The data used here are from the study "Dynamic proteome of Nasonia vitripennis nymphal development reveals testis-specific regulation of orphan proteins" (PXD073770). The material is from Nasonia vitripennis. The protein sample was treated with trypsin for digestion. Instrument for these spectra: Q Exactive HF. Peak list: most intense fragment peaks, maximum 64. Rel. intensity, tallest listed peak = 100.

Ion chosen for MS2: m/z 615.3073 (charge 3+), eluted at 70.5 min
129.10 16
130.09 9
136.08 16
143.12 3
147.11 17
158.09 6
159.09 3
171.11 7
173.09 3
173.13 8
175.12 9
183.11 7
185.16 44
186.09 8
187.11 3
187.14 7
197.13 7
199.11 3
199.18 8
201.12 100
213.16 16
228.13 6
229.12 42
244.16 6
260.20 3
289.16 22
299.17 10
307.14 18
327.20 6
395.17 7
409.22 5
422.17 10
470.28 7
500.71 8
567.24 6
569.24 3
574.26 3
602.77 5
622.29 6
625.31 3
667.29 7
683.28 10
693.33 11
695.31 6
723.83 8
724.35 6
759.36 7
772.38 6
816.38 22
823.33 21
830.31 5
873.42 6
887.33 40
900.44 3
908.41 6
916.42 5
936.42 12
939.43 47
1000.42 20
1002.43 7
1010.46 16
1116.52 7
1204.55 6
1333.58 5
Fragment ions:
175.12: y1 +R
289.16: y2 +N
567.24: y4 +YD
695.31: y5 +Q
939.43: y7 +PF
1010.46: y8 +A
574.26: y9++ +H
1204.55: y10 +G
602.77: y10++
1333.58: y11 +E
667.29: y11++
723.83: y12++ +I
759.36: y13++ +A
816.38: y14++ +N
213.16: b2 +VL
327.20: b3 +N
158.09: y1-NH3
409.22: b8-NH3++
185.16: a2
299.17: LNA internal
395.17: EGHA internal
136.08: imm(Y)
Possible sequences:
* VLNAIEGHAPFQYDNR: 99%
PTMs: none | Calculated monoisotopic mass: 1842.9013 Da | Precursor error: -0.7 ppm | Explained intensity: 37% | Bonds covered: 12 of 15 | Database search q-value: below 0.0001 | Observed mass: 1842.900 Da